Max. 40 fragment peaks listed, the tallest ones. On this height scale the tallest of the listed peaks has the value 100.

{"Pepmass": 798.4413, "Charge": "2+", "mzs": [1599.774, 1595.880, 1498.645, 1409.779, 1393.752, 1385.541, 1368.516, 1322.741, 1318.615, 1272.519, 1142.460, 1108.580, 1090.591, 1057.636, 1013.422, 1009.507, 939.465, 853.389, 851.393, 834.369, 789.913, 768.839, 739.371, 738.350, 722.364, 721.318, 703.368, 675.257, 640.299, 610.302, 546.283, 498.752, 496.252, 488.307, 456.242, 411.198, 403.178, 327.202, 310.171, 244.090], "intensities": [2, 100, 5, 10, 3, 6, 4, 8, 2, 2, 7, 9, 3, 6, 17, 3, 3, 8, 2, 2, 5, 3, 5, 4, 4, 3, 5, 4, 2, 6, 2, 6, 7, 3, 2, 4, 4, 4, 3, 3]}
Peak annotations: 411.198 is b4, 488.307 is y4, 546.283 is b10-NH3²⁺, 640.299 is b6, 739.371 is b7, 789.913 is parent-NH3²⁺, 1057.636 is y9, 1108.580 is b10, 1322.741 is y11, 1409.779 is y12, 1595.880 is parent
Candidate: SVSHQTVQQLVLEK - firm, 99%
Chemical formula: C69H118N20O23
From protein: Transforming acidic coiled-coil-containing protein 2 (TACC2, O95359)
Position in protein: 2805-2818
Species: Homo sapiens
Precursor neutral mass: 1594.868 Da

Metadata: Organism: Homo sapiens. Digestion of the proteins employed trypsin. The experiment used timsTOF Pro as its mass spectrometer. Multiply charged fragments may be listed at their singly charged m/z, since the data were charge-deconvoluted.